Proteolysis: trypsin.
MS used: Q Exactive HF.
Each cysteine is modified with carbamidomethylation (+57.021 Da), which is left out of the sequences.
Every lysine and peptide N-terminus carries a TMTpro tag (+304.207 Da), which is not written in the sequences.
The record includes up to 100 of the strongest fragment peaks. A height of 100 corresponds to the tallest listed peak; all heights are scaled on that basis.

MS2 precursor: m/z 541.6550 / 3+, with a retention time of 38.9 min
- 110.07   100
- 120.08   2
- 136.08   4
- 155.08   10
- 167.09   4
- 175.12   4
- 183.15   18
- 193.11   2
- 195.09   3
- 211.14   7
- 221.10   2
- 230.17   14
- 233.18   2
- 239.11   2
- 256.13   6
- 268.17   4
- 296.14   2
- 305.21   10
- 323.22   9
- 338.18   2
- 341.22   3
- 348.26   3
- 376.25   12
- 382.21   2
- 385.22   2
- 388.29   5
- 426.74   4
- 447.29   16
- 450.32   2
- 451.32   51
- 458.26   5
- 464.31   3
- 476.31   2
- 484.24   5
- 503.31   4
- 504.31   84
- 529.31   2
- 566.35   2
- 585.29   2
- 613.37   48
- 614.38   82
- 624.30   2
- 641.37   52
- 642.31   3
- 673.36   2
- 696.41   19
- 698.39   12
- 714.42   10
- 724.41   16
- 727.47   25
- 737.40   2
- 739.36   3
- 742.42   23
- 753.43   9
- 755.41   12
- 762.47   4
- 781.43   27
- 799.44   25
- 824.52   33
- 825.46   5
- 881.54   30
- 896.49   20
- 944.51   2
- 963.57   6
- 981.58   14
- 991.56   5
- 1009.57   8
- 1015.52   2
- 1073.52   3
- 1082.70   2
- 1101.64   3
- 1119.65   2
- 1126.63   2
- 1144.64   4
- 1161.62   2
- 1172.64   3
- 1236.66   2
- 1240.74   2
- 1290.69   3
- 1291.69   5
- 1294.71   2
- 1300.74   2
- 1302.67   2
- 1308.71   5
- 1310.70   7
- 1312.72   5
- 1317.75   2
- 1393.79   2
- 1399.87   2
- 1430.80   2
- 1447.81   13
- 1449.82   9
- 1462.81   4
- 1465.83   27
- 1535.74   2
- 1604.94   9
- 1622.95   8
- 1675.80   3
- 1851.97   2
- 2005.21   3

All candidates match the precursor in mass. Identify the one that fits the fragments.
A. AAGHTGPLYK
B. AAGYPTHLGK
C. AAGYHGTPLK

A, AAGHTGPLYK. Matched b and y ion counts: 15 for A, 6 for B and 6 for C.

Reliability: confident, 99%
Peak identities: imm H at 110.07 | imm Y at 136.08 | internal GP at 155.08 | internal GH-CO at 167.09 | internal PL-CO at 183.15 | internal GH at 195.09 | internal PL at 211.14 | internal HT-H2O at 221.10 | internal HT at 239.11 | internal TGP at 256.13 | internal GPL at 268.17 | internal GHT at 296.14 | tag ion at 305.21 | a1 at 348.26 | b1 at 376.25 | b2 at 447.29 | y1 at 451.32 | a3 at 476.31 | b3 at 504.31 | a4 at 613.37 | y2 at 614.38 | b4 at 641.37 | a5 at 714.42 | b5-H2O at 724.41 | y3 at 727.47 | b5 at 742.42 | b6-H2O at 781.43 | b6 at 799.44 | y4 at 824.52 | y5 at 881.54 | b7 at 896.49 | a8 at 981.58 | b8-H2O at 991.56 | b8 at 1009.57 | y7-H2O at 1101.64 | y7 at 1119.65 | a9 at 1144.64 | b9 at 1172.64 | precursor at 1622.95